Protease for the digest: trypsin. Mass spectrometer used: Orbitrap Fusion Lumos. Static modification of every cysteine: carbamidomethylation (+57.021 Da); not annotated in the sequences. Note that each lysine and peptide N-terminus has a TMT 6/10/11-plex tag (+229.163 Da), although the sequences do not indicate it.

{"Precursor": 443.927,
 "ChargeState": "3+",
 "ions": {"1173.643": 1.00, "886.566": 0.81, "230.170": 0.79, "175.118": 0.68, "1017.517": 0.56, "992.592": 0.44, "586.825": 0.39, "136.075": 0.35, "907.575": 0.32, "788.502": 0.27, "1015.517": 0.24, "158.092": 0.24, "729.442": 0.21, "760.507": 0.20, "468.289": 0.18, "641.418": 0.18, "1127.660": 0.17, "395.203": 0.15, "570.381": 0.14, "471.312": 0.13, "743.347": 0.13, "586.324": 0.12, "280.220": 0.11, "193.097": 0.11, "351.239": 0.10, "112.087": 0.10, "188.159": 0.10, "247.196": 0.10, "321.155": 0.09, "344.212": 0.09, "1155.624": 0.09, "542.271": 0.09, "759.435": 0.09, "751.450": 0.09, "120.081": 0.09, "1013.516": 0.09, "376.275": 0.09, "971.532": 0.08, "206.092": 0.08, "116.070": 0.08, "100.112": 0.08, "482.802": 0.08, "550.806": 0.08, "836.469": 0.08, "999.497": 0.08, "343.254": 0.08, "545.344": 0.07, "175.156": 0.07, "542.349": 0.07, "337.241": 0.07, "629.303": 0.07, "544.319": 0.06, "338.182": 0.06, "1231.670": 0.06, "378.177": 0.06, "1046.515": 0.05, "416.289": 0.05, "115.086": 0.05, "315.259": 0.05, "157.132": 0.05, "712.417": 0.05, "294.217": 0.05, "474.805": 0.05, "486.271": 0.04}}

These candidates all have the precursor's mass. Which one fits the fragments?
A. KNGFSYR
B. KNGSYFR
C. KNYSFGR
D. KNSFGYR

D, i.e. KNSFGYR. The b and y ions that match come to 7 for A, 5 for B, 5 for C and 11 for D.

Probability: 99%
Identified fragments:
112.087: immonium R-NH3
120.081: immonium F
136.075: immonium Y
158.092: y1-NH3
175.118: y1
230.170: cleaved tag
294.217: b1^2
321.155: y2-NH3
338.182: y2
351.239: b2^2
378.177: y3-NH3
395.203: y3
468.289: b4^2
542.271: y4
629.303: y5
743.347: y6
760.507: a3
788.502: b3
992.592: b5